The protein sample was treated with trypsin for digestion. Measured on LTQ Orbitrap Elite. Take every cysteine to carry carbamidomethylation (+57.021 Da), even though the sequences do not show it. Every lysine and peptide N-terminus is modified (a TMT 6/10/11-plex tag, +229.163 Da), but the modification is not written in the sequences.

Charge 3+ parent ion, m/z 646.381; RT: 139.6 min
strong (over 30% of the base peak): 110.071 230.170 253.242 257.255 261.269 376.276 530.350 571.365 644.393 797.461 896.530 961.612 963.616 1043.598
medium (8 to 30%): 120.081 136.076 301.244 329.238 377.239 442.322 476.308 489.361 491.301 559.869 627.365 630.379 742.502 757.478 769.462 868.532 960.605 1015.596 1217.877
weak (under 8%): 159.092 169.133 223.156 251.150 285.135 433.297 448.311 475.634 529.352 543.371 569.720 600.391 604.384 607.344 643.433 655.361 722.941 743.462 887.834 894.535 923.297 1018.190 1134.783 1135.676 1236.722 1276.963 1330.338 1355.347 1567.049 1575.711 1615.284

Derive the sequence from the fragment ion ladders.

The precursor's neutral mass is 1936.121 Da, given m/z 646.381 and charge 3+.

y ions read from the C-terminal end; the starting point is water plus a proton (19.018):
y1 376.276: +357.258 = K(+229.16)
y2 433.297: +57.021 = G
y3 530.350: +97.053 = P
y4 644.393: +114.043 = N
y5 757.478: +113.085 = L/I
y6 894.535: +137.057 = H
The whole peptide (MH+) lies 1042.59 above the last y ion, matching a gap of unknown composition

b ions in order from the N-terminus, measured from a proton (1.007):
b1 329.238: +328.231 = V with the terminal +229.16
b2 442.322: +113.084 = L/I
b3 571.365: +129.043 = E
b5 797.461: +226.096 = a gap that fits E + P (order open)
b6 896.530: +99.069 = V
b7 1043.598: +147.068 = F

Putting the steps together: VLE<226.096>VFHLNPGK. This is not a full sequence. Any L could be I.

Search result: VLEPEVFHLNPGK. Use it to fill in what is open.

- PE: calculated 226.095, observed 226.096
Total: 1936.119 Da calculated, 1936.121 Da from the precursor.

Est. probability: 99%
Assignments:
- y1, 376.28
- y2, 433.30
- y3, 530.35
- y4, 644.39
- y5, 757.48
- y6, 894.54
- b1, 329.24
- b2, 442.32
- b3, 571.37
- b5, 797.46
- b6, 896.53
- b7, 1043.60
- y4-NH3, 627.37
- a1, 301.24
- a3, 543.37
- a5, 769.46
- a6, 868.53
- a7, 1015.60
- internal HL-CO, 223.16
- internal HL, 251.15
- internal FH, 285.14
- H immonium, 110.07
- F immonium, 120.08
- tag ion, 230.17